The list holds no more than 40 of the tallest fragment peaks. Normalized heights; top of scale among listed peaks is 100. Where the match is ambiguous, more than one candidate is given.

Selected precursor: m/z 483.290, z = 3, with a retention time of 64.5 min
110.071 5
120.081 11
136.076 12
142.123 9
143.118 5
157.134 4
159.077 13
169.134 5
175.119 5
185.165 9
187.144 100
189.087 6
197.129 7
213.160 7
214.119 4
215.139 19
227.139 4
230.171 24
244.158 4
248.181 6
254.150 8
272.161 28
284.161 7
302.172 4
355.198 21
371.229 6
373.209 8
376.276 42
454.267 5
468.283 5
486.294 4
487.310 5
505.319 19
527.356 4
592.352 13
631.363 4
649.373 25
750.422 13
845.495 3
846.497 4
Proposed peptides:
1) TISAIVLTGSEK(+229.16), secure
Modifications: a TMT 6/10/11-plex tag on K12
Elemental formula: C61[13C]4H115N14[15N]O21
Cleavages seen: 9 of 11
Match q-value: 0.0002
Taxon: Drosophila melanogaster
What each peak is: 159.077 [int. SA], 185.165 [int. IV-CO], 187.144 [a2], 197.129 [b2-H2O], 213.160 [int. IV], 215.139 [b2], 230.171 [tag ion], 244.158 [y2-H2O++], 254.150 [int. ISA-H2O], 272.161 [int. ISA], 284.161 [b3-H2O], 302.172 [b3], 355.198 [b4-H2O], 371.229 [int. SAIV], 373.209 [b4], 376.276 [y1], 468.283 [b5-H2O], 486.294 [b5], 487.310 [y2-H2O], 505.319 [y2], 592.352 [y3], 631.363 [y4-H2O], 649.373 [y4], 750.422 [y5], 845.495 [y6-H2O]

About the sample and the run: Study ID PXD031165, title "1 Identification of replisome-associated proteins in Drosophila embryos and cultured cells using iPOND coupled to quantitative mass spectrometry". Taxon: Drosophila melanogaster. Experimental condition: extract: iPOND streptavidin pull-down of EdU-labelled nascent chromatin; multiplexed conditions: EdU pulse and thymidine chase replicates. Protease for the digest: trypsin. Fragmentation: HCD.